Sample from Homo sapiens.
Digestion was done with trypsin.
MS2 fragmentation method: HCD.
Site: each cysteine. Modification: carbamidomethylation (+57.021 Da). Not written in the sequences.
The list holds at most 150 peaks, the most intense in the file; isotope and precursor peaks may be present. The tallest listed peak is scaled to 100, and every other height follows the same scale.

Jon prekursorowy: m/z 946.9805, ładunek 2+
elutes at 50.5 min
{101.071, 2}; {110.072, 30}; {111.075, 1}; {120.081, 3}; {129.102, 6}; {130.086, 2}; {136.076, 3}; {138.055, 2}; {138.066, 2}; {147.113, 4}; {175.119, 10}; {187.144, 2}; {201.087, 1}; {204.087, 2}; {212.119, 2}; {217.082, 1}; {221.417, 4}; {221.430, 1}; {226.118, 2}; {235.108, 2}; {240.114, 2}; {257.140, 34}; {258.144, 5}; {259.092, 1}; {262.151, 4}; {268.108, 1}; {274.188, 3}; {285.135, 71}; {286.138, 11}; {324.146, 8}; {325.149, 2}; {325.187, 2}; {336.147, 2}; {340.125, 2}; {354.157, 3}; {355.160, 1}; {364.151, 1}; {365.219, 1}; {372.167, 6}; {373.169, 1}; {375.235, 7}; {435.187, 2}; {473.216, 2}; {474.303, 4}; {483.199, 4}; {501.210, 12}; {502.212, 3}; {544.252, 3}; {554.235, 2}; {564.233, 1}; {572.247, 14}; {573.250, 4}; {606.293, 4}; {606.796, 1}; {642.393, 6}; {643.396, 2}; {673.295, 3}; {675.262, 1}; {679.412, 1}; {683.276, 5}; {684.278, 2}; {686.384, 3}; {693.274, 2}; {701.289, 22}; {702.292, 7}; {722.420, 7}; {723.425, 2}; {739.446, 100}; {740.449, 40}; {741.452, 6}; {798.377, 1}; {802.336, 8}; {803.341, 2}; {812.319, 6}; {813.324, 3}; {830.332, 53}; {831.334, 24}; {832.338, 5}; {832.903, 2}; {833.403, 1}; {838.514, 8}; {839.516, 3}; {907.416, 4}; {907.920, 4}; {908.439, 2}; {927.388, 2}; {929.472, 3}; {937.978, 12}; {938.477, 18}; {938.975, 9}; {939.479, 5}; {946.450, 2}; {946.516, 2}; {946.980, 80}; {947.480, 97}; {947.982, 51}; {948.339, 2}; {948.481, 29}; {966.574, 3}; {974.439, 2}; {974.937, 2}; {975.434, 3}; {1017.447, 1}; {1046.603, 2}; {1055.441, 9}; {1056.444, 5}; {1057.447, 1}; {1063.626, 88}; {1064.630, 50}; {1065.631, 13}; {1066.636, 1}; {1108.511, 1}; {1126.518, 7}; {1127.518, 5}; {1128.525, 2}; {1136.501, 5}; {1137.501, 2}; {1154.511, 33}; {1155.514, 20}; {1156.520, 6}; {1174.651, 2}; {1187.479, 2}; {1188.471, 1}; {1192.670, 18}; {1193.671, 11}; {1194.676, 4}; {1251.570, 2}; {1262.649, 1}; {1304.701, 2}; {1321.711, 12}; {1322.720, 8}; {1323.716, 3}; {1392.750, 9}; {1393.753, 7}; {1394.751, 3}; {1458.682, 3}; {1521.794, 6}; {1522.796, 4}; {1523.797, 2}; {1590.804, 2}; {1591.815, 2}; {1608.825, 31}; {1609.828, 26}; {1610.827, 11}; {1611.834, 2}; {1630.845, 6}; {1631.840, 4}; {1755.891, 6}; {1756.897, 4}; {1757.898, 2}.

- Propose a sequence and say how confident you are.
  HFSEAEEPQVPPAVLSR - 99%

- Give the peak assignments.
  739.446 = y7; 947.480 = prec++ isotope; 1063.626 = y10; 946.980 = prec++; 285.135 = b2; 830.332 = b7; 947.982 = prec++ 2nd isotope; 1064.630 = y10 isotope; 740.449 = y7 isotope; 257.140 = a2; 1154.511 = b10; 1608.825 = y15; 110.072 = Imm-H; 948.481 = prec++ 3rd isotope; 1609.828 = y15 isotope; 831.334 = b7 isotope; 701.289 = b6; 1155.514 = b10 isotope; 938.477 = prec-H2O++ isotope; 1192.670 = y11; 572.247 = b5; 1065.631 = y10 2nd isotope; 937.978 = prec-H2O++; 1321.711 = y12; 501.210 = b4; 1610.827 = y15 2nd isotope; 286.138 = b2 isotope; 1193.671 = y11 isotope; 175.119 = y1; 1392.750 = y13; 938.975 = prec-H2O++ 2nd isotope; 1055.441 = b9; 1322.720 = y12 isotope; 838.514 = y8; 802.336 = a7; 1393.753 = y13 isotope; 1126.518 = a10; 702.292 = b6 isotope; 722.420 = y7-NH3; 375.235 = y3; 741.452 = y7 2nd isotope; 642.393 = y6; 1521.794 = y14; 372.167 = b3; 1755.891 = y16; 1156.520 = b10 2nd isotope; 812.319 = b7-H2O; 1056.444 = b9 isotope; 258.144 = a2 isotope; 1136.501 = b10-H2O; 1127.518 = a10 isotope; 939.479 = prec-H2O++ 3rd isotope; 832.338 = b7 2nd isotope; 683.276 = b6-H2O; 1522.796 = y14 isotope; 1756.897 = y16 isotope; 483.199 = b4-H2O; 474.303 = y4; 262.151 = y2; 573.250 = b5 isotope; 1194.676 = y11 2nd isotope; 1323.716 = y12 2nd isotope; 354.157 = b3-H2O; 544.252 = a5; 673.295 = a6; 120.081 = Imm-F; 966.574 = y9; 839.516 = y8 isotope; 813.324 = b7-H2O isotope; 1394.751 = y13 2nd isotope; 502.212 = b4 isotope; 1523.797 = y14 2nd isotope; 1137.501 = b10-H2O isotope; 723.425 = y7-NH3 isotope; 226.118 = internal-PQ; 1174.651 = y11-H2O; 1590.804 = y15-H2O; 803.341 = a7 isotope; 643.396 = y6 isotope; 235.108 = internal-FS; 1757.898 = y16 2nd isotope; 325.187 = internal-PQV; 927.388 = b8; 1611.834 = y15 3rd isotope; 1251.570 = b11; 1591.815 = y15-H2O isotope; 473.216 = a4; 1046.603 = y10-NH3; 101.071 = Imm-Q; 554.235 = b5-H2O; 435.187 = internal-FSEA; 684.278 = b6-H2O isotope; 1128.525 = a10 2nd isotope; 365.219 = internal-VPPA; 1057.447 = b9 2nd isotope; 1066.636 = y10 3rd isotope; 373.169 = b3 isotope; 111.075 = Imm-H isotope; 364.151 = internal-FSE; 355.160 = internal-EPQ; 217.082 = internal-SE; 259.092 = internal-EE; 201.087 = internal-EA

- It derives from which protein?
  Protein phosphatase 1 regulatory subunit 3G (PPP1R3G, B7ZBB8), residues 147 to 163.

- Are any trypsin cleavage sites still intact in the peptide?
  Count: 0.

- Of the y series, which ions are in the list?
  y1, y2, y3, y4, y6, y7, y8, y9, y10, y11, y12, y13, y14, y15 and y16.

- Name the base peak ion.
  mz=739.446; ion=y7; description=the last 7 residues (PPAVLSR), charge 1+